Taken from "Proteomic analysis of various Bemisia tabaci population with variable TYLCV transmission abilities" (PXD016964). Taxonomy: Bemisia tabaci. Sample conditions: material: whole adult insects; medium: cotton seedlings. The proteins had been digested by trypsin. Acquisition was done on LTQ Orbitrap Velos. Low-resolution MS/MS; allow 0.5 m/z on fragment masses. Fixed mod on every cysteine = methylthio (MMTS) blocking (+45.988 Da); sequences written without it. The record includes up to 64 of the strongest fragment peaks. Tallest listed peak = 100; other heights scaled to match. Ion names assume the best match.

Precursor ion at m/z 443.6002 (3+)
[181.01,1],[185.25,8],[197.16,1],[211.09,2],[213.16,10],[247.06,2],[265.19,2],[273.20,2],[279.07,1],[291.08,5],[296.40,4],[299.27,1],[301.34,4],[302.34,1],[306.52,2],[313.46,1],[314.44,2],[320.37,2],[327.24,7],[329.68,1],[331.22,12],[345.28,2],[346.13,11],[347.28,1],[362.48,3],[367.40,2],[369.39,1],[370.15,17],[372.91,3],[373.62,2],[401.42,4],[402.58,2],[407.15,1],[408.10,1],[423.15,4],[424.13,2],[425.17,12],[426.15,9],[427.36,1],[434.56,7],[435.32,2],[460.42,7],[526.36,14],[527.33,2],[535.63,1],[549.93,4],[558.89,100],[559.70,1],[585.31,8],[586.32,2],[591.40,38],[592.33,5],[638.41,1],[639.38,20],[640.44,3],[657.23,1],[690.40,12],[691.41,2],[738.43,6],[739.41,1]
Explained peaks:
  591.40 y5
  690.40 y6
  346.13 y6 2+
  558.89 y10 2+
  213.16 b2
  639.38 b6
  320.37 b6 2+
  738.43 b7
  370.15 b7 2+
  185.25 a2
  526.36 b5 or b10-H2O 2+
  592.33 y5 iso1
  640.44 b6 iso1
  691.41 y6 iso1
  739.41 b7 iso1
Best hit: LVPTDIVMSLLK [0.99]
Theoretical neutral mass: 1327.7785 Da | Error: +0.2 ppm | Matched intensity: 65% | Observed mass: 1327.779 Da | Order not shown by the fragments: L1-V2, P3-I6, M8-K12